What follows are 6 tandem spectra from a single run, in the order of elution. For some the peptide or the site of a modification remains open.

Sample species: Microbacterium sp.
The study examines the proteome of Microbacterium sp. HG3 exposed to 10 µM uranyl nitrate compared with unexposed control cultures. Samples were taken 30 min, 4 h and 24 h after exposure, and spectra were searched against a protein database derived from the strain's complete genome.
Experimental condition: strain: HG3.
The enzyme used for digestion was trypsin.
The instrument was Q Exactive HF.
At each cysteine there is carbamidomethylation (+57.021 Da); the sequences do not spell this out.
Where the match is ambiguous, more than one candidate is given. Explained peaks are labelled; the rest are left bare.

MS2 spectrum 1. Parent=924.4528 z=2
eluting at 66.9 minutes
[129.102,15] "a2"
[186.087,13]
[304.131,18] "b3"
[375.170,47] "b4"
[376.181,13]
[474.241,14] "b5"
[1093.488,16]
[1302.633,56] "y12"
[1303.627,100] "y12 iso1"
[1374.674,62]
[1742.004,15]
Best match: GVM[Oxidation]AVAPLDEEPASAFAR isolated at M+1
P(correct): 60%

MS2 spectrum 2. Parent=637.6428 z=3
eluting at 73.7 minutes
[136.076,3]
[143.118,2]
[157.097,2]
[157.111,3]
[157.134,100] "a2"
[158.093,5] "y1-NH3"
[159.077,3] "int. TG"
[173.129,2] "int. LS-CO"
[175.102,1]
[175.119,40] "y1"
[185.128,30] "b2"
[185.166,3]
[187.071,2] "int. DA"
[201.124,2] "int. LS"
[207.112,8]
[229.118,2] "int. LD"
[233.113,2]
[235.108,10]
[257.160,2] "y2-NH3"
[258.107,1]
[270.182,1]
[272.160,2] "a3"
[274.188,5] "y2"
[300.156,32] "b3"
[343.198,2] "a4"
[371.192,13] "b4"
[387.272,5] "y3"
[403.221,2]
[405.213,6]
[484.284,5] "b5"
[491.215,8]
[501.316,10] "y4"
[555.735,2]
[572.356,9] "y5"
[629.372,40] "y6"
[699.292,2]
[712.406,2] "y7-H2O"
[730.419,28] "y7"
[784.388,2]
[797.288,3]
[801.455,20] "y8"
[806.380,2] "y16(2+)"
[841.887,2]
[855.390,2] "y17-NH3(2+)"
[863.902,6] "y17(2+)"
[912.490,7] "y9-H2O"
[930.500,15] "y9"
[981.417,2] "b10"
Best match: ALDALSLSGDEATGANIVR + a calcium ion in place of two protons (+37.947 Da) (site open)
P(correct): 90%

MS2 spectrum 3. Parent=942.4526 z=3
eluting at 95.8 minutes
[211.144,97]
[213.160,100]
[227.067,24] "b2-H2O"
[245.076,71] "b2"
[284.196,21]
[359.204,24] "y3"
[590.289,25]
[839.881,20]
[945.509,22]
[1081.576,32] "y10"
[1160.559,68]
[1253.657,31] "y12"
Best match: EDFPIMNDAYGAFVTAHTTNGVLPSR isolated at M+2
P(correct): 50%
Lower-ranked matches: EDFPIMN[Deamidated]DAYGAFVTAHTTNGVLPSR isolated at M+1 (confidence 5%)

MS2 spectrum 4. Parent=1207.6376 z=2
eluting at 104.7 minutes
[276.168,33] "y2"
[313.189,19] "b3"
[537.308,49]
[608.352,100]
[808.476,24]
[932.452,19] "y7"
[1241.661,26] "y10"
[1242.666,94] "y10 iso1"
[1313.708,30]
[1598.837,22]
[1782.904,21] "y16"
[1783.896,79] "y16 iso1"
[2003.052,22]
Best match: IAQVAFNADGLAPVIVQQWDTR isolated at M+2
P(correct): 40%
Lower-ranked matches: IAQVAFN[Deamidated]ADGLAPVIVQQWDTR isolated at M+1 (confidence 15%)

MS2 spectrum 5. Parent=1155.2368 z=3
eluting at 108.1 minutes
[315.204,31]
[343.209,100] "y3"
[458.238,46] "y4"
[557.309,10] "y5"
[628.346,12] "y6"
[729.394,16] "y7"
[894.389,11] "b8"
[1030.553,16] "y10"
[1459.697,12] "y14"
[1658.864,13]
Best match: TTGENYDILQDTNNILVVDENASTLTAVDPAR isolated at M+1
P(correct): 80%

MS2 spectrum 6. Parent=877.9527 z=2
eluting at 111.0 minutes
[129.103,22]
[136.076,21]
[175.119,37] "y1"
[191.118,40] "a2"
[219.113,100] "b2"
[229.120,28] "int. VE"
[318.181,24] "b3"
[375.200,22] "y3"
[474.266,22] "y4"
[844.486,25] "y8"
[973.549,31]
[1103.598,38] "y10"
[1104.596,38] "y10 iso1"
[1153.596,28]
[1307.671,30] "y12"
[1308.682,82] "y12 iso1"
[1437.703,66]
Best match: FAVEGFMQSLAVVAER isolated at M+1
P(correct): 99%
Elemental formula: C79H124N20O23S